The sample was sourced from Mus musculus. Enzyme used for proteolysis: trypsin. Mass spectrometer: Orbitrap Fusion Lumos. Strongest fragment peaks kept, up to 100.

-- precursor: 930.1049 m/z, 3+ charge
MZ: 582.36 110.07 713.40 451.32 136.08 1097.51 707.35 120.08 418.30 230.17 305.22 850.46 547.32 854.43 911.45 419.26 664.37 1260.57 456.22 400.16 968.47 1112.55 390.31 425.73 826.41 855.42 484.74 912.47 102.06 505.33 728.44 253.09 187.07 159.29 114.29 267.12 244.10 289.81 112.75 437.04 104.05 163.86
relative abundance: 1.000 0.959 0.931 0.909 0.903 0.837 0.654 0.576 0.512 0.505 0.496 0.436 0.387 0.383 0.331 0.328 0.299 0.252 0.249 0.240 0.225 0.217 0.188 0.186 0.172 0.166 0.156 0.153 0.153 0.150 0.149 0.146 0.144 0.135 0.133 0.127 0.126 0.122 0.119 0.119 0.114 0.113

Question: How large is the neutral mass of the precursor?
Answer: Multiplying (m/z − 1.00728) by 3 gives a neutral mass of 2787.293 Da.

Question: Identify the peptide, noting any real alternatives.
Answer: [TMTpro]-NQC[Carbamidomethyl]FGGEYMGEVFDHMMK[TMTpro] (firm)

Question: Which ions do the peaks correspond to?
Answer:
y1: 451.32
y2: 582.36
y3: 713.40
y4: 850.46
y4(2+): 425.73
y6: 1112.55
b1: 419.26
b2: 547.32
b3: 707.35
b4: 854.43
b5: 911.45
b6: 968.47
b7: 1097.51
b8: 1260.57
int. GE: 187.07
int. DH: 253.09
int. FDH: 400.16
immonium E: 102.06
immonium M: 104.05
immonium H: 110.07
immonium F: 120.08
immonium Y: 136.08
cleaved tag: 305.22

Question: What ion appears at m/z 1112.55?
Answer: Ion: y6. m/z: 1112.55. Corresponds to the last 6 residues (FDHMMK), charge 1+.

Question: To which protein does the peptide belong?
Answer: Ubiquitin carboxyl-terminal hydrolase 9X (Usp9x, P70398), residues 1918 to 1935 (shared; other genes: 1).

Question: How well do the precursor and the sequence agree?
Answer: The theoretical value, m/z 930.0998, yields a relative error of +5.5 ppm.

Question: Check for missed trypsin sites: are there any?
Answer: Count: 0.